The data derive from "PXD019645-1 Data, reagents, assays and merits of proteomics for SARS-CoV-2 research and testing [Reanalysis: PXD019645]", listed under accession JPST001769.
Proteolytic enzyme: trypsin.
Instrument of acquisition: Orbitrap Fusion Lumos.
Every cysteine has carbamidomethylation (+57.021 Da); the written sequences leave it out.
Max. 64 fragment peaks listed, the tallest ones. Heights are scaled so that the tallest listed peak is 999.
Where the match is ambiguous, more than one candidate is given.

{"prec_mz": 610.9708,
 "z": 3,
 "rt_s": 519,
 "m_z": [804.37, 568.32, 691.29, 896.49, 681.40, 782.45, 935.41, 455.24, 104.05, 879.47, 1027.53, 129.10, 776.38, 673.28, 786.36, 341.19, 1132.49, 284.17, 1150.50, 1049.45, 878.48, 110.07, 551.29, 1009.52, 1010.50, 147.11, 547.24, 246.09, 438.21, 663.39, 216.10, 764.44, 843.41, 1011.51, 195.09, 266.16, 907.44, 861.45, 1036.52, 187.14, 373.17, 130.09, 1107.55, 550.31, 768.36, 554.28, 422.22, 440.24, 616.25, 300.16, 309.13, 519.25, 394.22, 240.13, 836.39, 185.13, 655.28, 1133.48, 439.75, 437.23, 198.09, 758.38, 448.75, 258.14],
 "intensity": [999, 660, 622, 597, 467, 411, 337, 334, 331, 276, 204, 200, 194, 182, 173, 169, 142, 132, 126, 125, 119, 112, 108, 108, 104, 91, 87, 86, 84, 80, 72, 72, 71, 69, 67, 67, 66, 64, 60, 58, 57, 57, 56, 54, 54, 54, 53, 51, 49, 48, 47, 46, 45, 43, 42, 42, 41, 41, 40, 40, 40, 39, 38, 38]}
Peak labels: 147.11 is y1 | 284.17 is y2 | 341.19 is y3 | 455.24 is y4 | 568.32 is y5 | 681.40 is y6 | 782.45 is y7 | 896.49 is y8 | 448.75 is y8(2+) | 1027.53 is y9 | 258.14 is b2 | 373.17 is b3 | 547.24 is b5 | 691.29 is b7 | 804.37 is b8 | 935.41 is b9 | 1049.45 is b10 | 1150.50 is b11 | 129.10 is y1-18 | 130.09 is y1-17 | 266.16 is y2-18 | 437.23 is y4-18 | 438.21 is y4-17 | 551.29 is y5-17 | 764.44 is y7-18 | 878.48 is y8-18 | 879.47 is y8-17 | 439.75 is y8-18(2+) | 440.24 is y8-17(2+) | 1009.52 is y9-18 | 240.13 is b2-18 | 616.25 is b6-18 | 673.28 is b7-18 | 786.36 is b8-18 | 1132.49 is b11-18 | 1133.48 is b11-17 | 776.38 is a8 | 195.09 is internal-GH | 198.09 is internal-NT-18 | 216.10 is internal-NT | 246.09 is internal-MN | 309.13 is internal-NGH | 422.22 is internal-LNGH | 104.05 is imm M | 110.07 is imm H
Shortlist: {"KEDSSSGLMNTLLNGHK": "99%"}
Error: -2.0 ppm
Share of listed intensity explained: 88%
Bond coverage: 13 of 16
Residues whose order the peaks leave open: K1-E2, S6-G7